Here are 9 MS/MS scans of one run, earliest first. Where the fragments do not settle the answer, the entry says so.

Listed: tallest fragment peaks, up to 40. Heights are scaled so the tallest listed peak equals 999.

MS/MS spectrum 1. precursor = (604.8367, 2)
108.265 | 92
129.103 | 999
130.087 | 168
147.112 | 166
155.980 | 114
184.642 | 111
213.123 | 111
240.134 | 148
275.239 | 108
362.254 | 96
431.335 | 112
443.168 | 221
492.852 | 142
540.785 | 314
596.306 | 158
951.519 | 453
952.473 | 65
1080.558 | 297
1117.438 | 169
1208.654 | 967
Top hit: none found

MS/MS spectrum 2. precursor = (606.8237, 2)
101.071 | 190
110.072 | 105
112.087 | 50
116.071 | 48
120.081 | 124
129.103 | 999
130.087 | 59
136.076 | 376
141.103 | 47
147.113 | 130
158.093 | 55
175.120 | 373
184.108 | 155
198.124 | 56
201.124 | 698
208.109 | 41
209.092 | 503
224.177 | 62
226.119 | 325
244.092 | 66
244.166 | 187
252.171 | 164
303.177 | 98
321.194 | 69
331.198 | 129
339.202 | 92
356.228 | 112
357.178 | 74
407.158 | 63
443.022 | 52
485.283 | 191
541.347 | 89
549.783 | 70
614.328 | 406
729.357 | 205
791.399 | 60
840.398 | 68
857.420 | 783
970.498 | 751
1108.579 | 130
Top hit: NKIQDYYLR - 95%
Modifications: none
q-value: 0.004
Peaks accounted for: 101.071: imm(Q), 112.087: imm(R-NH3), 136.076: imm(Y), 158.093: y1-NH3, 175.120: y1, 226.119: b2-NH3, 244.092: int. QD, 339.202: b3-NH3, 356.228: b3, 357.178: int. IQD, 407.158: int. QDY, 614.328: y4, 729.357: y5, 840.398: y6-NH3, 857.420: y6, 970.498: y7

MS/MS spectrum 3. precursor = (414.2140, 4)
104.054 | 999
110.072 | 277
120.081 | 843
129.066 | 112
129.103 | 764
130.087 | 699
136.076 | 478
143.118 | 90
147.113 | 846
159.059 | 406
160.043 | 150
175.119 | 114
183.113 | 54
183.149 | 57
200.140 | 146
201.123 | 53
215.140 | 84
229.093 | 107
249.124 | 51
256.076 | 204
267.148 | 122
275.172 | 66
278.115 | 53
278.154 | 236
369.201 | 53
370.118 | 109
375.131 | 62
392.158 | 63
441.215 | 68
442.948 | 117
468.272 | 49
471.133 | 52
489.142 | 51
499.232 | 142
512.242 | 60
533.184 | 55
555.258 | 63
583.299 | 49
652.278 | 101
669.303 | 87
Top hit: unidentified

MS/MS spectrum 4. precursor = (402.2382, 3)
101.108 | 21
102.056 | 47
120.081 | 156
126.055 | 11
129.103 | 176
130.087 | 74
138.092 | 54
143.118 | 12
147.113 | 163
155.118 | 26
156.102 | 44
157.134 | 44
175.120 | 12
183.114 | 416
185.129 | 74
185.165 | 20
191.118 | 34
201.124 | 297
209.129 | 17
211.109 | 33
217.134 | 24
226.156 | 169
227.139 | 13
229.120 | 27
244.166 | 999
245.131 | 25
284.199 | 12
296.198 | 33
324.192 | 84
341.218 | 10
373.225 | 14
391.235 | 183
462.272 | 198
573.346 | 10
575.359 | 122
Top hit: SLELVKSGFPK - 45%; else something else - 55%
Peaks accounted for: 101.108: imm(K), 102.056: imm(E), 120.081: imm(F), 129.103: y1-H2O, 130.087: y1-NH3, 147.113: y1, 183.114: b2-H2O, 201.124: b2, 226.156: y2-H2O, 227.139: y2-NH3, 244.166: y2, 373.225: y3-H2O, 391.235: y3

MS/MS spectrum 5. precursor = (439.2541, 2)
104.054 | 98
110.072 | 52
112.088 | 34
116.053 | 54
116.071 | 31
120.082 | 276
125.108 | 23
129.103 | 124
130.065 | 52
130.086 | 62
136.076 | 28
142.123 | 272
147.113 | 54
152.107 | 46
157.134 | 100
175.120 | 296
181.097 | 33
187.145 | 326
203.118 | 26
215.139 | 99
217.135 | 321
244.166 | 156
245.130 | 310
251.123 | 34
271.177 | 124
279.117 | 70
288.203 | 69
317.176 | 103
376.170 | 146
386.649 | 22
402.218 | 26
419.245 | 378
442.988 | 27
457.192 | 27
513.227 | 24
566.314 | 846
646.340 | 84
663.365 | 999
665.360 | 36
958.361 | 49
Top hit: ITPFMIR - 90%
Modifications: none
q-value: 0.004
Peaks accounted for: 104.054: imm(M), 112.088: imm(R-NH3), 120.082: imm(F), 175.120: y1, 187.145: a2, 215.139: b2, 217.135: int. PF-CO, 245.130: int. PF, 251.123: int. FM-CO, 271.177: y2-NH3, 279.117: int. FM, 288.203: y2, 376.170: int. PFM, 402.218: y3-NH3, 419.245: y3, 566.314: y4, 646.340: y5-NH3, 663.365: y5

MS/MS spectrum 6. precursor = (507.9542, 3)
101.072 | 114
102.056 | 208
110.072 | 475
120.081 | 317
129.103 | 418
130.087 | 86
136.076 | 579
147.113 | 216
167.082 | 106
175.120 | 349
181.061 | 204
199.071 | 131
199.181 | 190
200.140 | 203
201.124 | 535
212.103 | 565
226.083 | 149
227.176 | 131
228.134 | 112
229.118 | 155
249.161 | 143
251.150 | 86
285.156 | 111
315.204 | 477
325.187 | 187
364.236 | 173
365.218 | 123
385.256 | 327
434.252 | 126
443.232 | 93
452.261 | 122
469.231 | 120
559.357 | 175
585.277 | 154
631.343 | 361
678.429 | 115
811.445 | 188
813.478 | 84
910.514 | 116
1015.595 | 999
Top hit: ENPNLYILLHPAK - 90%
Modifications: none
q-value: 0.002
Peaks accounted for: 102.056: a1, 110.072: imm(H), 129.103: y1-H2O, 130.087: y1-NH3, 136.076: imm(Y), 147.113: y1, 200.140: y2-H2O, 201.124: y2-NH3, 226.083: b2-H2O, 315.204: y3, 325.187: int. PNL, 364.236: int. LLH, 434.252: y4-H2O, 452.261: y4, 678.429: y6

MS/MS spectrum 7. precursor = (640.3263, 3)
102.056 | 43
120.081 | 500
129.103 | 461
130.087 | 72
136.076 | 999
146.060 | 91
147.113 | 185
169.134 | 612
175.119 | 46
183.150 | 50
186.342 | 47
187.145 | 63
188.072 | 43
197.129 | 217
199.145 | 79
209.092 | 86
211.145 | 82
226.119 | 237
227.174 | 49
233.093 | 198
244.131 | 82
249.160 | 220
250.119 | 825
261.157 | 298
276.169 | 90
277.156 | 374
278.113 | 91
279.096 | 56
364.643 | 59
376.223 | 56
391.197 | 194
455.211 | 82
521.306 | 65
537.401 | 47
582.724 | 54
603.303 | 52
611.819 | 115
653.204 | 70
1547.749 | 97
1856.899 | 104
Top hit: NYLPVEEFKDYFLNK - 85%; else something else - 15%
Modifications: none
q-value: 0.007
Peaks accounted for: 102.056: imm(E), 120.081: imm(F), 129.103: y1-H2O, 130.087: y1-NH3, 136.076: imm(Y), 147.113: y1, 169.134: int. PV-CO, 183.150: int. LP-CO, 197.129: int. PV, 211.145: int. LP, 244.131: y2-NH3, 249.160: int. YL-CO, 250.119: a2, 261.157: y2, 276.169: int. FK, 277.156: int. YL, 278.113: b2, 279.096: int. DY, 391.197: b3, 455.211: int. PVEE, 521.306: y4

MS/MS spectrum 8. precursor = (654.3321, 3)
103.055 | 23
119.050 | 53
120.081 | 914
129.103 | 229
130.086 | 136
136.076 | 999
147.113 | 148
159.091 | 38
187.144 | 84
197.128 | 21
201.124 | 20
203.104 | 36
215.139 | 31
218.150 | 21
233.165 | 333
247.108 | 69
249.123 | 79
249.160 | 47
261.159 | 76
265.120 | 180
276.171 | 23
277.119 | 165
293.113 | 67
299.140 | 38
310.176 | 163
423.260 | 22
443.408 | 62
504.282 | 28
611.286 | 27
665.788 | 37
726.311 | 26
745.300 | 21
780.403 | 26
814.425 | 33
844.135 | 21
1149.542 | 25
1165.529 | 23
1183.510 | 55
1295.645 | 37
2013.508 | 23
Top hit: IFEYLDGYFKDFIYK - 75%; else something else - 25%
Peaks accounted for: 120.081: imm(F), 129.103: y1-H2O, 130.086: y1-NH3, 136.076: imm(Y), 147.113: y1, 233.165: a2, 249.123: int. FE-CO, 261.159: b2, 265.120: int. EY-CO, 276.171: int. FK, 277.119: int. FE, 293.113: int. EY, 310.176: y2, 423.260: y3, 504.282: int. KDFI, 1295.645: y10

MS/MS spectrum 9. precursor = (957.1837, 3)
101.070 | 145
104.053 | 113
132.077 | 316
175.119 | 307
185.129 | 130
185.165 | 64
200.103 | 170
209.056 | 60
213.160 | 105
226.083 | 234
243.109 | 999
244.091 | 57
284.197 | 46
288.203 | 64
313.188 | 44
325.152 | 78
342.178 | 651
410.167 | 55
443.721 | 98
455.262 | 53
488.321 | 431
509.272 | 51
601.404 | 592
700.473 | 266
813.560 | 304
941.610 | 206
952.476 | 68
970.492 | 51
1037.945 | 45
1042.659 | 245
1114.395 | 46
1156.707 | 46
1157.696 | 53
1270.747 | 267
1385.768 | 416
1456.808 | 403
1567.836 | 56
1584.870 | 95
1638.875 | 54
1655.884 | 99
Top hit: NQVLAQSGTAMLAQANNNTQLVLSLLR via the M+1 peak - 90%
Modifications: none
Peaks accounted for: 101.070: imm(Q), 104.053: imm(M), 175.119: y1, 185.129: int. LA, 185.165: int. VL-CO, 200.103: int. AQ, 213.160: int. VL, 226.083: b2-NH3, 243.109: b2, 284.197: int. VLA, 288.203: y2, 313.188: int. LAQ, 325.152: b3-NH3, 342.178: b3, 455.262: b4, 488.321: y4, 509.272: b5-NH3, 601.404: y5, 700.473: y6, 813.560: y7, 941.610: y8, 970.492: b10, 1042.659: y9, 1156.707: y10, 1270.747: y11

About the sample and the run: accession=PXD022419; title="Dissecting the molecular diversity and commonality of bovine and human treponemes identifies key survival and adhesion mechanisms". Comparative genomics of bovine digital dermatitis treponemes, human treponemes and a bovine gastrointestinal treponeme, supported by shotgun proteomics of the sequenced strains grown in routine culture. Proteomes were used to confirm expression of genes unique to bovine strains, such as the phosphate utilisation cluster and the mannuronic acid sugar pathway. Sample conditions: material: cell pellet. Enzyme: trypsin. Spectrometer: Q Exactive.